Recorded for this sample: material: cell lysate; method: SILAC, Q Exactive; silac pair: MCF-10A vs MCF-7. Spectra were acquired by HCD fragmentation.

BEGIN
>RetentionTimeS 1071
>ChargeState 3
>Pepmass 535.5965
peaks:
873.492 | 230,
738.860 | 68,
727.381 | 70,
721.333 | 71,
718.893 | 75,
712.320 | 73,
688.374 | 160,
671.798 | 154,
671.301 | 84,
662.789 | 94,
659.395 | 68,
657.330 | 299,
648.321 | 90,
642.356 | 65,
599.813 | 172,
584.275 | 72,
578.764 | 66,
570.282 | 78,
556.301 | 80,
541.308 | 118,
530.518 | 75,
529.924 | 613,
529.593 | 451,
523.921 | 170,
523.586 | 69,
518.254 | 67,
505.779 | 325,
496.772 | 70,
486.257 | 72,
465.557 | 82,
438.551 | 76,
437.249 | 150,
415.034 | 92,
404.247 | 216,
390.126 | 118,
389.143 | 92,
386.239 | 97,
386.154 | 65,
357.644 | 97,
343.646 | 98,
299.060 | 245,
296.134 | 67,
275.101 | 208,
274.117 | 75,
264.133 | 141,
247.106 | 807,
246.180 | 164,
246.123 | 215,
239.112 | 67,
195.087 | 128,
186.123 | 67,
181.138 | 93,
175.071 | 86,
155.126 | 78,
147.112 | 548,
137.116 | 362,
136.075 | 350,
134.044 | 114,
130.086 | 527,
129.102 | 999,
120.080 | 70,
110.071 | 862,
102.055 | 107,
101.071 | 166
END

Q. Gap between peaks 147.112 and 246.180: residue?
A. Gap: 99.068 | Match: valine (V) | Residue mass: 99.068

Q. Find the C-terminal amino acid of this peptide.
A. It is lysine (K).

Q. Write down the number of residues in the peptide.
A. Length: 14 residues.

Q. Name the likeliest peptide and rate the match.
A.
- QYDSTHGKFHGTVK | firm, 99%

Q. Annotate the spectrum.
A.
129.102 y1-H2O+
110.071 imm H
529.924 precursor-NH3+++
147.112 y1+
130.086 y1-NH3+
529.593 precursor-H2O+++
136.075 imm Y
505.779 y9++
657.330 y12++
873.492 y8+
404.247 y4+
275.101 b2-NH3+
599.813 y11++
101.071 a1+
246.180 y2+
688.374 y6+
671.798 b12-NH3++
437.249 y8++
264.133 a2+
195.087 internal HG
390.126 b3-NH3+
541.308 y5+
357.644 b6-H2O++
386.239 y4-H2O+
389.143 b3-H2O+
648.321 y12-H2O++
671.301 b12-H2O++
556.301 y10++
274.117 b2-H2O+
721.333 b13-NH3++
120.080 imm F
496.772 y9-H2O++
738.860 y13++
186.123 internal GK
239.112 internal TH
296.134 internal THG
386.154 b7-H2O++

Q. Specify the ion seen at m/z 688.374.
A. The peak at m/z 688.374 is the ion y6+, which here means the last 6 residues (FHGTVK), charge 1+.

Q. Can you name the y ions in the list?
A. y1, y2, y4, y5, y6, y8, y9, y10, y11, y12 and y13.